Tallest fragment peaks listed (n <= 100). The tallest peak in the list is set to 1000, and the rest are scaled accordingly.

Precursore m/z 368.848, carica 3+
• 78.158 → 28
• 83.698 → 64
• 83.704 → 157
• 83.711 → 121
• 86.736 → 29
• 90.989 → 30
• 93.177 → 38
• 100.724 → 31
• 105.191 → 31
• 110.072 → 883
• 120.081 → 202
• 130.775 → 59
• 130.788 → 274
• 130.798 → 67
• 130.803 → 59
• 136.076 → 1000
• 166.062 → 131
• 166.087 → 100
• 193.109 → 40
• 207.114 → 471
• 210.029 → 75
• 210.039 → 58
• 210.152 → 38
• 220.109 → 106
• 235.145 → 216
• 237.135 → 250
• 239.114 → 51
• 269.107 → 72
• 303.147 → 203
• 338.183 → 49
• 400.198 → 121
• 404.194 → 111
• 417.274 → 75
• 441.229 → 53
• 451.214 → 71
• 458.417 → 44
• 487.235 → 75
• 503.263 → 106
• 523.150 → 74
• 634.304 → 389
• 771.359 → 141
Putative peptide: AYVHMVTHF
Est. probability: 99%
Calculated mass: 1103.5222 Da
Backbone bonds with an ion: 6 of 8
Protein match: Bax inhibitor 1 (TMBIM6, P55061)
Observed mass: 1103.522 Da
Order not fixed by the main ion series: A1-V3
Fragment matches: 110.072 H immonium, 120.081 F immonium, 136.076 Y immonium, 166.087 y(1), 207.114 a(2), 237.135 int. VH, 239.114 int. TH, 269.107 int. HM, 303.147 y(2), 338.183 int. VTH, 400.198 int. YVH, 404.194 y(3), 503.263 y(4), 634.304 y(5), 771.359 y(6)

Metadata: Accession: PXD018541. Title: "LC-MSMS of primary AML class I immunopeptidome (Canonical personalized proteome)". The sample derives from Homo sapiens. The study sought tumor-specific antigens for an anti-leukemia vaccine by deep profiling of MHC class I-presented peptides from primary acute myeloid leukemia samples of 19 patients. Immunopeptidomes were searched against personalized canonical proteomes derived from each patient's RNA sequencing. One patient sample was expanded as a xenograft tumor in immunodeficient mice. About 98 million thawed leukemic blasts were snap-frozen. MHC class I peptides were immunopurified and analysed by label-free LC-MS/MS on a Q Exactive HF, mostly in two technical replicates per sample. These peptides were analyzed without prior protease digestion. Which instrument? Q Exactive HF.